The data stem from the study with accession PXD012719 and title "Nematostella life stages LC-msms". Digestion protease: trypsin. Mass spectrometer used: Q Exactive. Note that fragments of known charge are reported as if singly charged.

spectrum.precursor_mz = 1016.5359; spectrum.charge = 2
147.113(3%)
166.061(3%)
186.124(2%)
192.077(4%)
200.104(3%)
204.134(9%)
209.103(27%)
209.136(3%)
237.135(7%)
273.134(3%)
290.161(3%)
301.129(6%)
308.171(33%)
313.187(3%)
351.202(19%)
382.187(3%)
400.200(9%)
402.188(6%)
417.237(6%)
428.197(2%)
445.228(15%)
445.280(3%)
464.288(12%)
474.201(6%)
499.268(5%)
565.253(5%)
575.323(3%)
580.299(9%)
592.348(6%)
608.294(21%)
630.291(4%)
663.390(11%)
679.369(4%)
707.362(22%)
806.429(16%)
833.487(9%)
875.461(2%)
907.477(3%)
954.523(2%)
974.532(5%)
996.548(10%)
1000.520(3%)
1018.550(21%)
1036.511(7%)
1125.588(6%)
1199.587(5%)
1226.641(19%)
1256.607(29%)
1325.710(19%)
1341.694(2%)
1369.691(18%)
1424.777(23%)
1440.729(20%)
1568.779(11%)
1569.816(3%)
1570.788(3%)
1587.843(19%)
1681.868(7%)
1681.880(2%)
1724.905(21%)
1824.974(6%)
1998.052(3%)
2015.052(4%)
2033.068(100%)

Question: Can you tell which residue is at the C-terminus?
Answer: Residue: lysine (K).

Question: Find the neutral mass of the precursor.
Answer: Evaluating 2 × (m/z − 1.00728) gives 2031.057 Da.

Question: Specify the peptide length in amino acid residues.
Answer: It has 18 residues.

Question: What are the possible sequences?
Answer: AHVHYVVTEYGIAQLFGK - 99%

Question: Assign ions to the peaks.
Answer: 147.113 -> y1+, 204.134 -> y2+, 351.202 -> y3+, 464.288 -> y4+, 592.348 -> y5+, 663.390 -> y6+, 833.487 -> y8+, 996.548 -> y9+, 1125.588 -> y10+, 1226.641 -> y11+, 1325.710 -> y12+, 1424.777 -> y13+, 1587.843 -> y14+, 1724.905 -> y15+, 209.103 -> b2+, 308.171 -> b3+, 445.228 -> b4+, 608.294 -> b5+, 707.362 -> b6+, 806.429 -> b7+, 907.477 -> b8+, 1036.511 -> b9+, 1199.587 -> b10+, 1256.607 -> b11+, 1369.691 -> b12+, 1440.729 -> b13+, 1568.779 -> b14+, 1681.868 -> b15+, 186.124 -> y2-H2O+, 575.323 -> y5-NH3+, 1569.816 -> y14-H2O+, 290.161 -> b3-H2O+, 417.237 -> a4+, 580.299 -> a5+, 679.369 -> a6+, 1341.694 -> a12+, 200.104 -> internal-AQ, 237.135 -> internal-HV, 273.134 -> internal-HY-CO, 301.129 -> internal-HY, 313.187 -> internal-IAQ, 400.200 -> internal-VHY, 499.268 -> internal-VHYV